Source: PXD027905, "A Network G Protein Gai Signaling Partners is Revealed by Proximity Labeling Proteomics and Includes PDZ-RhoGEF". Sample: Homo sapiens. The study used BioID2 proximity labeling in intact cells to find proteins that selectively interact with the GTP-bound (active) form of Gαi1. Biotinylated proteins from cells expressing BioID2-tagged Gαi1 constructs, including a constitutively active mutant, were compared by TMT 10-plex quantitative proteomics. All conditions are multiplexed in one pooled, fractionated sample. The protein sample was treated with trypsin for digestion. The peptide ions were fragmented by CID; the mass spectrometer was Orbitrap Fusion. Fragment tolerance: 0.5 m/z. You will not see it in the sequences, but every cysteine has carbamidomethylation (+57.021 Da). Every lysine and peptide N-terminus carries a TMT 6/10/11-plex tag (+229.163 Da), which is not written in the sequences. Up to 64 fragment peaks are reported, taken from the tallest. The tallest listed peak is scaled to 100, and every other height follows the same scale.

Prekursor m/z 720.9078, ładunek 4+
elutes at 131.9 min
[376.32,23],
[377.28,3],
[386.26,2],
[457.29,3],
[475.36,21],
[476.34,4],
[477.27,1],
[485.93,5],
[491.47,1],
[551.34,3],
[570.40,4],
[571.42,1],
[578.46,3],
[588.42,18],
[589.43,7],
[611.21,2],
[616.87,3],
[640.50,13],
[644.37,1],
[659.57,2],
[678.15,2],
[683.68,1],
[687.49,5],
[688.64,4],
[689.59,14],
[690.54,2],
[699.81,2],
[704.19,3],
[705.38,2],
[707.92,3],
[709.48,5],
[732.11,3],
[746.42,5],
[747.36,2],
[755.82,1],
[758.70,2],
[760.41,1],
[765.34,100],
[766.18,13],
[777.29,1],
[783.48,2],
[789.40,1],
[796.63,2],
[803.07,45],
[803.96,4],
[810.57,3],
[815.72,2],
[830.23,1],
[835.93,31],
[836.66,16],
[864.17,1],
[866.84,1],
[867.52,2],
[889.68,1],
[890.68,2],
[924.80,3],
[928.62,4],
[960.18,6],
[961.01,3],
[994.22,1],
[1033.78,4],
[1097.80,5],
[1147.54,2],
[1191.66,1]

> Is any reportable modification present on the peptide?
None to report.

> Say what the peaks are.
376.32  y1+
475.36  y2+
588.42  y3+
589.43  y3+ 13C
960.18  b13++
687.49  y4+
1097.80  b15++
746.42  b9++
476.34  y2+ 13C
570.40  y3-H2O+
377.28  y1+ 13C
810.57  b10++
571.42  y3-H2O+ 13C

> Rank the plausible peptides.
- KEAVTSCQEQLDAFQVLVK, 99%

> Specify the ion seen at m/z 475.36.
m/z 475.36 is labelled y2+, which refers to the last 2 residues (VK), charge 1+.

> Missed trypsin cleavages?
Number missed: 1, directly after K1.